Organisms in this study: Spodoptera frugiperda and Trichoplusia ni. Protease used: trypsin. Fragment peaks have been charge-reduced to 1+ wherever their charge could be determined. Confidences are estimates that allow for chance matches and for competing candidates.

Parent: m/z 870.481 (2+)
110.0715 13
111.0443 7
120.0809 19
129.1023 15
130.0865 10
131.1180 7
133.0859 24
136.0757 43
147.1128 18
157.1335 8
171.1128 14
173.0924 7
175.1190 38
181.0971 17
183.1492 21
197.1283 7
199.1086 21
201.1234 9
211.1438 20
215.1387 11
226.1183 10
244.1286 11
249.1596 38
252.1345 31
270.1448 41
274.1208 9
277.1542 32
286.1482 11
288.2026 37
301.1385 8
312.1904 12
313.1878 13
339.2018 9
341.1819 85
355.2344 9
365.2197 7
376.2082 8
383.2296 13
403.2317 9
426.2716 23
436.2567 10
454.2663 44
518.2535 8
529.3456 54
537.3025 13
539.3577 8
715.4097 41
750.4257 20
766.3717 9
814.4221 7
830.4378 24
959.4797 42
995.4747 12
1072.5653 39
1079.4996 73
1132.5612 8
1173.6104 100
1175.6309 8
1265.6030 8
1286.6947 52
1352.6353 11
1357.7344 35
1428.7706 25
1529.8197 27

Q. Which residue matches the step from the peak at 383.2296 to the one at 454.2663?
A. For a gap of 71.0367, the match is alanine (A), with residue mass 71.0371.

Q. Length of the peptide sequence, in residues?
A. It has 16 residues.

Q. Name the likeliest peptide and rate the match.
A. IPTAAITLEDADLLQR, probability 99%

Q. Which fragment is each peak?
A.
int PT-CO: 171.1128
int TA: 173.0924
y1: 175.1190
int PT-H2O: 181.0971
a2: 183.1492
int IT-H2O: 197.1283
int PT: 199.1086
b2: 211.1438
int IT: 215.1387
int TAA-H2O: 226.1183
int TAA: 244.1286
int PTA-H2O: 252.1345
int PTA: 270.1448
y2-NH3: 286.1482
b3: 312.1904
int PTAA: 341.1819
a4: 355.2344
b4-H2O: 365.2197
b4: 383.2296
a5: 426.2716
b5-H2O: 436.2567
b5: 454.2663
y4: 529.3456
y6: 715.4097
y7: 830.4378
y8: 959.4797
y9: 1072.5653
y10: 1173.6104
y11: 1286.6947
y12: 1357.7344
y13: 1428.7706
y14: 1529.8197

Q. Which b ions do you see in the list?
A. b2, b3, b4 and b5.